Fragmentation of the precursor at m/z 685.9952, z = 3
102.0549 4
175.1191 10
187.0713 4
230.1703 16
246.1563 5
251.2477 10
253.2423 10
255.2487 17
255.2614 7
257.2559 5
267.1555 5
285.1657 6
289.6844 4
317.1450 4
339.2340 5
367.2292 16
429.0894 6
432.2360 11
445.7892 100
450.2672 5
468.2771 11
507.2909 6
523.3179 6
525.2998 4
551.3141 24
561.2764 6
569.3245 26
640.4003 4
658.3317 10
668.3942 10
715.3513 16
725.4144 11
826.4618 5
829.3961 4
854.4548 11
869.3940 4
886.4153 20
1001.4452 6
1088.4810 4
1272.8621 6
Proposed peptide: (tmt)-HTTVGENSDGNGPEWAR, 0.99
Modified residues: a TMT 6/10/11-plex tag on the N-terminus; Formula: C83[13C]4H131N26[15N]O31; Monoisotopic mass: 2054.9609 Da; Precursor error: +1.4 ppm; Intensity explained: 57%; Bond coverage: 16 of 16; Source protein: Serotransferrin (A0A3Q2DRA0); Location: 543-559; Taxon: Cyprinodon variegatus; Precursor neutral mass: 2054.964 Da; Residues the ladder does not order: none
Peak labels:
- imm(E), 102.0549
- y1, 175.1191
- int(GE), 187.0713
- cleaved tag, 230.1703
- y2, 246.1563
- b3(2+), 285.1657
- a1, 339.2340
- b1, 367.2292
- y3, 432.2360
- b2-H2O, 450.2672
- b2, 468.2771
- b3-H2O, 551.3141
- y4, 561.2764
- b3, 569.3245
- a4, 640.4003
- y5, 658.3317
- b4, 668.3942
- y6, 715.3513
- b5, 725.4144
- a6, 826.4618
- y7, 829.3961
- b6, 854.4548
- y8-NH3, 869.3940
- y8, 886.4153
- y9, 1001.4452
- y10, 1088.4810

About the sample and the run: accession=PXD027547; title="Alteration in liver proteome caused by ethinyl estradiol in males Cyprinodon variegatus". Organism: Cyprinodon variegatus. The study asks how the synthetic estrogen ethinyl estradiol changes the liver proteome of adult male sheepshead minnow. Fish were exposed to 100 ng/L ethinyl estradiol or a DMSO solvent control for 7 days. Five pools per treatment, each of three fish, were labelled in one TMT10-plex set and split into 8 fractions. Experimental condition: run type: fraction series; material: liver; sex: male; TMT mix: 5 ethinyl estradiol 100 ng/L pools and 5 solvent control (DMSO) pools; time: 7 days exposure. Peptides were produced with trypsin as the protease. The spectra were recorded on LTQ Orbitrap Elite.